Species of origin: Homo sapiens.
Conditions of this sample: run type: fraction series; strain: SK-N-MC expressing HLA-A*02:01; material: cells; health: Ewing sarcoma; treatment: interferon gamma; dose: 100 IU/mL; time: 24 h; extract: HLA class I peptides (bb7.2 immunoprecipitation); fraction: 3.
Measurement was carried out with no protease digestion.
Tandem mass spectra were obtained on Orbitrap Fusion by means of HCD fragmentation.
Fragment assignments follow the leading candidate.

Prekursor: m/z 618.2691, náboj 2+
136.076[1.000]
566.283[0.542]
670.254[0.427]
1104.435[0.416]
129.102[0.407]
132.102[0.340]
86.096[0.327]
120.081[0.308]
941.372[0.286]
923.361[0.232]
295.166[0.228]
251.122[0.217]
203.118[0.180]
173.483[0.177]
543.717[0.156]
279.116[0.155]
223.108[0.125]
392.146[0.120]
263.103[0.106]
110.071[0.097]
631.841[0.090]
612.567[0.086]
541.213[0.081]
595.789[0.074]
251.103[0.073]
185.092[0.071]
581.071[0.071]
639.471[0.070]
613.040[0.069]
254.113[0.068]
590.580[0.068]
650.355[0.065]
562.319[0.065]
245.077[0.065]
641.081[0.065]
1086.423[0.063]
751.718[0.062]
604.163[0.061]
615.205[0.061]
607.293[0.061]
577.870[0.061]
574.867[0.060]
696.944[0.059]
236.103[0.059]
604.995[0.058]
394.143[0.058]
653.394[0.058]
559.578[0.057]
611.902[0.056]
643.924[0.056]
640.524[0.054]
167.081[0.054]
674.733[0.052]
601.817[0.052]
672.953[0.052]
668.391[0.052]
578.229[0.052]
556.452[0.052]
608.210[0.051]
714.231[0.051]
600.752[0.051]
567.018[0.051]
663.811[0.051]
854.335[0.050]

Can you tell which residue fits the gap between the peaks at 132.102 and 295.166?
Gap 163.064: tyrosine (Y), residue mass 163.063.

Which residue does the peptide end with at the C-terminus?
L/I = leucine or isoleucine.

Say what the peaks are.
132.102 is y(1) +L; 295.166 is y(2) +Y; 566.283 is y(5) +PSS; 279.116 is b(2) +FM; 541.213 is b(4) +FD; 670.254 is b(5) +E; 854.335 is b(7) +PS; 941.372 is b(8) +S; 1104.435 is b(9) +Y; 923.361 is b(8)-H2O; 1086.423 is b(9)-H2O; 251.122 is a(2); 167.081 is int. PS-H2O; 185.092 is int. PS; 223.108 is int. SY-CO; 245.077 is int. DE; 251.103 is int. SY; 263.103 is int. FD; 392.146 is int. FDE; 394.143 is int. MFD; 86.096 is immonium L/I; 120.081 is immonium F; 136.076 is immonium Y

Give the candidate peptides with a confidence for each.
FMFDEPSSYL - 0.99

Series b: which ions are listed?
b2, b4, b5, b7, b8 and b9.

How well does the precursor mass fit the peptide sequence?
The error is +1.6 ppm relative to the theoretical m/z of 618.2681.

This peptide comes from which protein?
ATP-binding cassette sub-family E member 1 (ABCE1, P61221), residues 238 to 247.

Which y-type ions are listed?
y1, y2 and y5.